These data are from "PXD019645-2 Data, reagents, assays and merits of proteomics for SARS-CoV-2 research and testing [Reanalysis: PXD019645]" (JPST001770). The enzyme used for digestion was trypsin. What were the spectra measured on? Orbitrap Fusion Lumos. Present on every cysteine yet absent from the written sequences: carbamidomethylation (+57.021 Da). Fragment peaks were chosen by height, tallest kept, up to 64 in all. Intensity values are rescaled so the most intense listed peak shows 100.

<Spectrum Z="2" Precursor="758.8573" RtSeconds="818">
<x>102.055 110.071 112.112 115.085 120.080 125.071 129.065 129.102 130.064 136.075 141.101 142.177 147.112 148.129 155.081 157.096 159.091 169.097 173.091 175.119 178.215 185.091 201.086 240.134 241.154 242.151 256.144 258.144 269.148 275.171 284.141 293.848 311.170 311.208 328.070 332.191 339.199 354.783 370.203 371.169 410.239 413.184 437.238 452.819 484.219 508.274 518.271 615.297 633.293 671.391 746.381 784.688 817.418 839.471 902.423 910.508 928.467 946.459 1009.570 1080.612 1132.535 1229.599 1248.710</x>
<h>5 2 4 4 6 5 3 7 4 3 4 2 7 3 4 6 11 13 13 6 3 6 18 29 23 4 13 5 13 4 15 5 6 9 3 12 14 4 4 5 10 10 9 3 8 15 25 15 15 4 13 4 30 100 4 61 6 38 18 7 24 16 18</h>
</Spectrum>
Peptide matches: {"AESPWEALDWGQK": 0.99}
PTMs: none
Formula: C69H97N17O22
Calculated mass: 1515.6994 Da
Matched intensity: 36%
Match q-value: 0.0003
Order not fixed by the main ion series: A1-E2
Peak assignments: y1 +K at 147.112 | y2 +Q at 275.171 | y3 +G at 332.191 | y4 +W at 518.271 | y5 +D at 633.293 | y6 +L at 746.381 | y7 +A at 817.418 | y8 +E at 946.459 | y9 +W at 1132.535 | y10 +P at 1229.599 | y10 2+ at 615.297 | b2 +AE at 201.086 | y1-H2O at 129.102 | y2-NH3 at 258.144 | a2 at 173.091 | int. SPW at 371.169 | int. PWEA at 484.219 | imm E at 102.055 | imm W at 159.091